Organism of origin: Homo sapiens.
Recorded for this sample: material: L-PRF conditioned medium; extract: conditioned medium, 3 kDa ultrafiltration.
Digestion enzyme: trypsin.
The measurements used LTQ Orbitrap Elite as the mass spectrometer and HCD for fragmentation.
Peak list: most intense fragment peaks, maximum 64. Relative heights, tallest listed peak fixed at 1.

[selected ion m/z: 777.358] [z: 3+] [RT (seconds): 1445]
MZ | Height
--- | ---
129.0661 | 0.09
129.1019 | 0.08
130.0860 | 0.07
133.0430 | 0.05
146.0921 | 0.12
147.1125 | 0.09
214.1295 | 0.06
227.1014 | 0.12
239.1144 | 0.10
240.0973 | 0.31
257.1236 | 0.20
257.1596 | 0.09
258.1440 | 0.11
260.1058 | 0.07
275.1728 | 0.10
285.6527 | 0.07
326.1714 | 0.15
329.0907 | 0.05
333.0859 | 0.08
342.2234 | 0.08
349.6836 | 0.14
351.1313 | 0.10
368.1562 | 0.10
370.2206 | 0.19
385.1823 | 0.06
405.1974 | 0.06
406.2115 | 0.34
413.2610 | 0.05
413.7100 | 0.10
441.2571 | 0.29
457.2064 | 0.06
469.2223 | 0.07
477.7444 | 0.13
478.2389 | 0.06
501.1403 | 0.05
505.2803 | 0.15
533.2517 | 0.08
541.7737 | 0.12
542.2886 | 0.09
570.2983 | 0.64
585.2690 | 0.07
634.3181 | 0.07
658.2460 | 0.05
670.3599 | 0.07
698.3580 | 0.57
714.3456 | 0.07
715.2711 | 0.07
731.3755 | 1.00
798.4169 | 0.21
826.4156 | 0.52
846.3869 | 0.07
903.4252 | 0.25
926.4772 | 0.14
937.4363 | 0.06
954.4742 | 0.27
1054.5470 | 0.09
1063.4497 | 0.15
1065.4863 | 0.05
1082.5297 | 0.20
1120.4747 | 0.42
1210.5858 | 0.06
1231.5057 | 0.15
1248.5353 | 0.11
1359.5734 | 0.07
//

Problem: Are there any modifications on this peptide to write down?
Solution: Yes, list carbamidomethylation on C13.

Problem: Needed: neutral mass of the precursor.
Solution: Neutral mass = 3 × (m/z − 1.00728) = 2329.052 Da.

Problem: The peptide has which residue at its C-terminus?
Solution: It is lysine (K).

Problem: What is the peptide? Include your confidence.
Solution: GRGVAEQQQQQGC(+57.02)GDPEVMQK
Reliability: 0.99

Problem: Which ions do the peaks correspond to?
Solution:
* 147.1125 = y1
* 275.1728 = y2
* 406.2115 = y3
* 505.2803 = y4
* 634.3181 = y5
* 731.3755 = y6
* 903.4252 = y8
* 1063.4497 = y9
* 1120.4747 = y10
* 1248.5353 = y11
* 214.1295 = b2
* 370.2206 = b4
* 441.2571 = b5
* 570.2983 = b6
* 285.6527 = b6++
* 698.3580 = b7
* 349.6836 = b7++
* 826.4156 = b8
* 413.7100 = b8++
* 954.4742 = b9
* 477.7444 = b9++
* 1082.5297 = b10
* 541.7737 = b10++
* 1210.5858 = b11
* 129.1019 = y1-H2O
* 130.0860 = y1-NH3
* 257.1596 = y2-H2O
* 258.1440 = y2-NH3
* 714.3456 = y6-NH3
* 1231.5057 = y11-NH3
* 1359.5734 = y12-NH3
* 405.1974 = b8-NH3++
* 469.2223 = b9-NH3++
* 533.2517 = b10-NH3++
* 342.2234 = a4
* 413.2610 = a5
* 670.3599 = a7
* 798.4169 = a8
* 926.4772 = a9
* 227.1014 = internal-PE
* 257.1236 = internal-QQ
* 260.1058 = internal-MQ
* 326.1714 = internal-PEV
* 333.0859 = internal-C(+57.02)GD
* 385.1823 = internal-QQQ
* 457.2064 = internal-AEQQ
* 585.2690 = internal-PEVMQ
* 133.0430 = immonium C(cam)

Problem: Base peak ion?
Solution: Peak at m/z 731.3755, assigned y6: the last 6 residues (PEVMQK), charge 1+.